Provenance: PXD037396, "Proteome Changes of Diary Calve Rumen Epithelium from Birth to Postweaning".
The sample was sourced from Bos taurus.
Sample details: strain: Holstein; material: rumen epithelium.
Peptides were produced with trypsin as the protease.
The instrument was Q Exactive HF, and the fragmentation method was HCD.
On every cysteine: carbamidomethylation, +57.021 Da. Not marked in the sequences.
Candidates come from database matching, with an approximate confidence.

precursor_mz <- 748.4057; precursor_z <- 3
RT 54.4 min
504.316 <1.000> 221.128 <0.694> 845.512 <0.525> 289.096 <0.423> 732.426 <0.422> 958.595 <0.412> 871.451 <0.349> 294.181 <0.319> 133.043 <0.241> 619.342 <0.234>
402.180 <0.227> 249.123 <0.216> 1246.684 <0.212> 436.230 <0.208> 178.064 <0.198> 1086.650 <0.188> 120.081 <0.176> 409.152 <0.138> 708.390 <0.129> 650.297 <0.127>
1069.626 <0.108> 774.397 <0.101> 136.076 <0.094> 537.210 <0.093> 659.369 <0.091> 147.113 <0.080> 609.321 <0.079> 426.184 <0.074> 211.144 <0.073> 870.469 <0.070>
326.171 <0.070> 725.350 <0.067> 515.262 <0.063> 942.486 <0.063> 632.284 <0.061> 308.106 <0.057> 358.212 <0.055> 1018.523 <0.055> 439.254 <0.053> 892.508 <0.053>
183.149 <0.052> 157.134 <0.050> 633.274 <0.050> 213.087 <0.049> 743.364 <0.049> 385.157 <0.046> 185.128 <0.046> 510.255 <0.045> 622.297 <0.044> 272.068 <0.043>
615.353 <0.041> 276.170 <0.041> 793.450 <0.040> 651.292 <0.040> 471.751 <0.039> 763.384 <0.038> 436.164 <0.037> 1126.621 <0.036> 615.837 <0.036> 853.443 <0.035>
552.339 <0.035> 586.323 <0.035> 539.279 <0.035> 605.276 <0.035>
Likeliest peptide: LAPDPSLVVYAVFPN[Deamidated]GGVIADK 0.75
Neutral mass: 2242.195 Da
Fragment ions:
ion	m/z
Imm-F	120.081
Imm-Y	136.076
y1	147.113
a2	157.134
b2	185.128
y9^2	436.230
y7	659.369
y8	774.397
b8	793.450
y9-H2O	853.443
y9	871.451
b9	892.508
y10	1018.523
b11	1126.621